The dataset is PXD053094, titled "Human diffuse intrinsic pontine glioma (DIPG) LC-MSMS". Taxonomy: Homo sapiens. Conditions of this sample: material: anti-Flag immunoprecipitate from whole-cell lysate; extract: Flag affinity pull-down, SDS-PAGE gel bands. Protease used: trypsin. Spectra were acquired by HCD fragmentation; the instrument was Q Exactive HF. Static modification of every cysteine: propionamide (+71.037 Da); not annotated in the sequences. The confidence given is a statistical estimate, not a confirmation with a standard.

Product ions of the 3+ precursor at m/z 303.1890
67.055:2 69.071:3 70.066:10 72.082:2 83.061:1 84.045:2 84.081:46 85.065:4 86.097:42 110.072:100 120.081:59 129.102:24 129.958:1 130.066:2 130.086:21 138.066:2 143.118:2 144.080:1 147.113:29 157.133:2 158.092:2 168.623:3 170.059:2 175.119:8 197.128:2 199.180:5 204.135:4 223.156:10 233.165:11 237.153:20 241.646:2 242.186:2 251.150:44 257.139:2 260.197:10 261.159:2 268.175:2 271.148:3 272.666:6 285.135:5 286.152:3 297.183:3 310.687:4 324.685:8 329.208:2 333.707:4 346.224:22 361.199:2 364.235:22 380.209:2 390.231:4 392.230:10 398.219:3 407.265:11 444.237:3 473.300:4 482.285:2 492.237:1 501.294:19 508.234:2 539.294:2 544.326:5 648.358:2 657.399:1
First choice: HLIHFLK - 0.99
Chemical formula: C45H70N12O8; Theoretical neutral mass: 906.5440 Da; Share of listed intensity explained: 81%; Bond coverage: 5 of 6; Protein match: Spermatogenesis-defective protein 39 homolog (VIPAS39, Q9H9C1); Position in protein: 226-232; Residues the ladder does not order: H1-L2
Fragment ions:
84.081,immonium K-17
86.097,immonium L/I
110.072,immonium H
120.081,immonium F
129.102,y1-18
130.086,y1-17
147.113,y1
204.135,y3^2
223.156,a2
233.165,FL-28 internal
242.186,y2-18
251.150,b2
257.139,HF-28 internal
260.197,y2
261.159,FL internal
272.666,y4^2
285.135,HF internal
297.183,parent-18^3
324.685,b5^2
329.208,y5^2
346.224,b3-18
364.235,b3
398.219,IHF internal
407.265,y3
473.300,a4
501.294,b4
544.326,y4
648.358,b5